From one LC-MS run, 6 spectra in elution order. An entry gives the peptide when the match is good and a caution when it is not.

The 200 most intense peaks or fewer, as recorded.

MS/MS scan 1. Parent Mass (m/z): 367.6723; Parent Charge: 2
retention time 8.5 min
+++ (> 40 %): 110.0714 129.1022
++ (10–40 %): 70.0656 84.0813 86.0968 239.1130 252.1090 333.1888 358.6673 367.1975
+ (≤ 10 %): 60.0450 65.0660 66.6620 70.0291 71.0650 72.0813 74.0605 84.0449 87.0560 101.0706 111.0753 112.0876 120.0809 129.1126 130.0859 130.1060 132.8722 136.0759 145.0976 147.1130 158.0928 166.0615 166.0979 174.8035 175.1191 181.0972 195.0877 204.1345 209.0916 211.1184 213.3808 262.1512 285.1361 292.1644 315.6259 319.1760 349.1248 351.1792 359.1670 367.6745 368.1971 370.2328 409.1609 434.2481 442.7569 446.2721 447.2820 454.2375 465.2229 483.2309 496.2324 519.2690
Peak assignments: no assignments
First choice: not identified
Observed mass: 733.330 Da

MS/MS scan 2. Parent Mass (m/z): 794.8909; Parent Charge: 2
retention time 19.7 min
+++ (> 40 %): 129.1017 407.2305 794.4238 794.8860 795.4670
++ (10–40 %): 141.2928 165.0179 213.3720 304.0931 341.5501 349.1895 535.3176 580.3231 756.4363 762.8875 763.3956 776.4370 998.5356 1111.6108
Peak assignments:
794.8860: parent²⁺
129.1017: y1-H2O
763.3956: parent-CH4SO²⁺ M+1
998.5356: y9
762.8875: parent-CH4SO²⁺
1111.6108: y10
756.4363: y6
First choice: SM(ox)NEIGGQPNRIEK
Estimated probability: 0.60
Observed mass: 1587.767 Da

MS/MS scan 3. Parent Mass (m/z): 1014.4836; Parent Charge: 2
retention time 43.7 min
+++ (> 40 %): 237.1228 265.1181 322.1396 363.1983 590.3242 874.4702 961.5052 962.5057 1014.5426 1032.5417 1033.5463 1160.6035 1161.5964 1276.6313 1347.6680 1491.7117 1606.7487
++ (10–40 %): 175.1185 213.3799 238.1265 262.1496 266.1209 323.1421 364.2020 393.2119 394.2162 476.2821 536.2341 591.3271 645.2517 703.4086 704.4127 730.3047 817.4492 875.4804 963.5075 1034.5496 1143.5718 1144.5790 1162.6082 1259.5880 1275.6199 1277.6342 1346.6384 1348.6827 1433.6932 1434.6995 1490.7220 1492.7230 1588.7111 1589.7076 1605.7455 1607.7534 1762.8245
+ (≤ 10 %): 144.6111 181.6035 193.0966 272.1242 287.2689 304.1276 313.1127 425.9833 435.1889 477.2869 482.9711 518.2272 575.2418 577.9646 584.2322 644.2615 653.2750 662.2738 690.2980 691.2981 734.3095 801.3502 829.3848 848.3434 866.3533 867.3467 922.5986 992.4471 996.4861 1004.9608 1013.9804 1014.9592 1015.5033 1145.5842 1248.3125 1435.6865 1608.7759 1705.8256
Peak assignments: no assignments
First choice: no confident match
Observed mass: 2026.953 Da
Several fragments fit a peptide of similar m/z: TYGVDGSADQASGNINITSR/2 at m/z 1013.48, with y1 175.1185, y2 262.1496, b2 265.1181, b3 322.1396, y3 363.1983, y4 476.2821, b5 536.2341, y5 590.3242, y6 703.4086, y7 817.4492, b9 866.3533, y8 874.4702, y9 961.5052, y10 1032.5417, y11 1160.6035, y14 1433.6932, y15 1490.7220, y16 1605.7455

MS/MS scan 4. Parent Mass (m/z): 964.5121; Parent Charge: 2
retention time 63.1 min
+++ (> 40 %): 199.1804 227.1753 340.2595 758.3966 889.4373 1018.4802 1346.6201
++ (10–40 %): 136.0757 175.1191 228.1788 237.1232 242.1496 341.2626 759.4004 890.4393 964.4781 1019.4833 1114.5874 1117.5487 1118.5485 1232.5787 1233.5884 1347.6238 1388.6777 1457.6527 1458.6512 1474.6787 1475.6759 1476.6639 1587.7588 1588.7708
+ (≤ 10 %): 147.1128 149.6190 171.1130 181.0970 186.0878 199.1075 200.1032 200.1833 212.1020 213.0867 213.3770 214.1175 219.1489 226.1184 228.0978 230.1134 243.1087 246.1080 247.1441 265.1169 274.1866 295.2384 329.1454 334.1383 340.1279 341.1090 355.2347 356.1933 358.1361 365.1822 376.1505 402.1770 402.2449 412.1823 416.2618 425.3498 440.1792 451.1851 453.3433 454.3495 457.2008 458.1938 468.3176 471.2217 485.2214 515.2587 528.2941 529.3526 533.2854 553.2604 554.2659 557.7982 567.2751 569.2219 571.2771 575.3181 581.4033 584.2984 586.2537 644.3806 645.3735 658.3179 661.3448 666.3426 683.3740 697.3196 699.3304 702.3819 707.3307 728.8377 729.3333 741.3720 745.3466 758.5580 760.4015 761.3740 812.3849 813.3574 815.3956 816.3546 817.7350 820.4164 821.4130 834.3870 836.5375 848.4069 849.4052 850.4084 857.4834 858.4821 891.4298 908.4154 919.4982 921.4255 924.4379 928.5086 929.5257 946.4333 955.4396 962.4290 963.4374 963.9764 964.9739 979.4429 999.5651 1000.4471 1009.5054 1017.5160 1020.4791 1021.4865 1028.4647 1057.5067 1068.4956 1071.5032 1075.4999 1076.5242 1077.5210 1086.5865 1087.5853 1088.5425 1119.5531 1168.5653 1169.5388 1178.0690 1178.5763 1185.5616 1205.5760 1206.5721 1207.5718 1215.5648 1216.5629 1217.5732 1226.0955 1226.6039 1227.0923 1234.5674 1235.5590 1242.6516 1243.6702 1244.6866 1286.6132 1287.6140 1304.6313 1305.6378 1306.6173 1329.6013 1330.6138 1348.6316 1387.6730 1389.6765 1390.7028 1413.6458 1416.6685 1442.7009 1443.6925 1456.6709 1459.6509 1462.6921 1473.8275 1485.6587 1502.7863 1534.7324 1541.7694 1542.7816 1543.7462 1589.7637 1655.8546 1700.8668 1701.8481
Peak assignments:
227.1753: b2
758.3966: y6
340.2595: b3
1018.4802: y8
199.1804: a2
1346.6201: y11
889.4373: y7
1474.6787: y12
1347.6238: y11 M+1
1117.5487: y9
1475.6759: y12 M+1
759.4004: y6 M+1
1232.5787: y10
1019.4833: y8 M+1
1457.6527: y12-NH3
890.4393: y7 M+1
175.1191: y1
1118.5485: y9 M+1
1587.7588: y13
1458.6512: y12-NH3 M+1
1233.5884: y10 M+1
341.2626: b3 M+1
1588.7708: y13 M+1
228.1788: b2 M+1
242.1496: int. IQ
1348.6316: y11 M+2
355.2347: int. LIQ
453.3433: b4
358.1361: int. QND
402.2449: y3
1456.6709: y12-H2O
741.3720: y6-NH3
533.2854: y4
274.1866: y2
1329.6013: y11-NH3
425.3498: a4
1020.4791: y8 M+2
729.3333: y12-NH3²⁺
760.4015: y6 M+2
468.3176: int. ILIQ
1119.5531: y9 M+2
1459.6509: y12-NH3 M+2
243.1087: int. QN
200.1833: a2 M+1
1021.4865: y8 M+3
1589.7637: y13 M+2
471.2217: int. IQND
728.8377: y12-H2O²⁺
1330.6138: y11-NH3 M+1
226.1184: int. PQ
329.1454: int. NDV
661.3448: y5
356.1933: int. IQN
454.3495: b4 M+1
457.2008: int. QNDV
581.4033: b5
First choice: IILIQNDVEMPQMQVR via the M+1 peak
Estimated probability: 0.90
Modifications: none
Elemental formula: C83H143N23O25S2
Observed mass: 1927.010 Da (M+1 peak)
Order not fixed by the main ion series: none
Another precursor seems to contribute: TYSAPFLAHNTM(ox)EPMNFYADVTAER/3 at m/z 964.77, with b2 265.1169, y5 575.3181, y7 761.3740, y8 924.4379, y9 1071.5032, y12 1413.6458

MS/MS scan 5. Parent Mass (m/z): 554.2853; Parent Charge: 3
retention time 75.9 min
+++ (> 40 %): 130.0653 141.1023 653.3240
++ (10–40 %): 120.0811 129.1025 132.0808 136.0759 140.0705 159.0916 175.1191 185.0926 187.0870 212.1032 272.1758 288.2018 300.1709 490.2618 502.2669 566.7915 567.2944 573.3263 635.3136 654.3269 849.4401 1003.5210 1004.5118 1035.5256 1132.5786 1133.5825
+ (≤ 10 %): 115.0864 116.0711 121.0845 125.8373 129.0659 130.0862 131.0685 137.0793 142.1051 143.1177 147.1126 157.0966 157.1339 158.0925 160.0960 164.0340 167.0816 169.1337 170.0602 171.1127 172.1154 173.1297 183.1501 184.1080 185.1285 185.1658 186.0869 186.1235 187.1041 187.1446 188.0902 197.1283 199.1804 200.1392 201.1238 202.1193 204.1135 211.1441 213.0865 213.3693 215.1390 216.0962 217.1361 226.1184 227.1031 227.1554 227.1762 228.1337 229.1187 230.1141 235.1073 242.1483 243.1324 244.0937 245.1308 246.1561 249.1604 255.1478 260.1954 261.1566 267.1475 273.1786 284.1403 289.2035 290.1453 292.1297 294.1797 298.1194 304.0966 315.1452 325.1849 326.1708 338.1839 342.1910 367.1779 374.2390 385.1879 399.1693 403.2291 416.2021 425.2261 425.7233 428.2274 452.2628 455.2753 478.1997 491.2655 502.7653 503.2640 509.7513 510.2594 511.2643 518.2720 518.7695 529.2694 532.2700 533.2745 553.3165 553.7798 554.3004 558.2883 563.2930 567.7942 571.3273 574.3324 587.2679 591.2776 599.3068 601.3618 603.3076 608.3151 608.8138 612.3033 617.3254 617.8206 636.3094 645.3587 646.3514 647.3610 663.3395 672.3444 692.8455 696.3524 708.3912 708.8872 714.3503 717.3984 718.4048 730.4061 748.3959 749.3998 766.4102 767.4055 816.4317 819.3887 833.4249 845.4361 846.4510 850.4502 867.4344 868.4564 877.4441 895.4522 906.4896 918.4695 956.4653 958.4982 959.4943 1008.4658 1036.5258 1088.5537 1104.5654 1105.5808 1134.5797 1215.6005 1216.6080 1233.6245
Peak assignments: no assignments
First choice: unassigned
Observed mass: 1659.834 Da

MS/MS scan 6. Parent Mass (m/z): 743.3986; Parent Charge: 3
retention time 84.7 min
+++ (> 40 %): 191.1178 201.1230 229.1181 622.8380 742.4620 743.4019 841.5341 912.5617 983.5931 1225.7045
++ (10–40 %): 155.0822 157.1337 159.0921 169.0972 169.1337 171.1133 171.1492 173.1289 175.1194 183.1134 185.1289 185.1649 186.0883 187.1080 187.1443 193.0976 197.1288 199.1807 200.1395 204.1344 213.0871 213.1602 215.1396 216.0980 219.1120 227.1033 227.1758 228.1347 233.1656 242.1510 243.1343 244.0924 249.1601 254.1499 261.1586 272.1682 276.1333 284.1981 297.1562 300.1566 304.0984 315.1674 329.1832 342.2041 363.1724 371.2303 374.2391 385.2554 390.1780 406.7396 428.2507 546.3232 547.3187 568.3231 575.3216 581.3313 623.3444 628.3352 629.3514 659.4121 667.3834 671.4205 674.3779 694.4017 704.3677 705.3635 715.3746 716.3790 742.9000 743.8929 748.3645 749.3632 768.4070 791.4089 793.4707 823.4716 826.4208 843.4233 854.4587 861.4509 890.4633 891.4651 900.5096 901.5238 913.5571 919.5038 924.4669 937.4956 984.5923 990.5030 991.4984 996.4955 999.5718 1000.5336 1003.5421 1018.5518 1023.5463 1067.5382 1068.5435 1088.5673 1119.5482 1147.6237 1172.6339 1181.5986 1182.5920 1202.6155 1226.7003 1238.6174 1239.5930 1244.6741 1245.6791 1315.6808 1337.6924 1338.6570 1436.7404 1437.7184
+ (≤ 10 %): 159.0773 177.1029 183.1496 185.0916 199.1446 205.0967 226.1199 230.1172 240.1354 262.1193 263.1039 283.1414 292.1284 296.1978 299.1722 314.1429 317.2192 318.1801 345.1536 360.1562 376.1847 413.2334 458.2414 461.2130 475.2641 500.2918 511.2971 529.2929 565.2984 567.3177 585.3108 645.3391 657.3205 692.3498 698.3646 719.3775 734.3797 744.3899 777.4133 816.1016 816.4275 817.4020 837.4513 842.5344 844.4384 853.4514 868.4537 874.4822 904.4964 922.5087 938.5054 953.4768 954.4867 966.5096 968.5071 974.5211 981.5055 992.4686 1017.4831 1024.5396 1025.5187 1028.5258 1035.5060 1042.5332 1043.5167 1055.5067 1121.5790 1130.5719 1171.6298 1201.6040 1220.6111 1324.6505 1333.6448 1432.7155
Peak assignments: no assignments
First choice: no confident match
Observed mass: 2227.174 Da

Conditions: The sample originates from Maribacter sp. MAR_2009_72. The sample: strain: MAR_2009_72 (DSM 29384); material: cells; medium: HaHa_100V with 0.3 g/L casamino acids; treatment: galactose; dose: 2 g/L; time: harvest at OD600 0.25. Peptides were generated by digestion with trypsin. Precursors were fragmented using HCD; instrument: Q Exactive HF.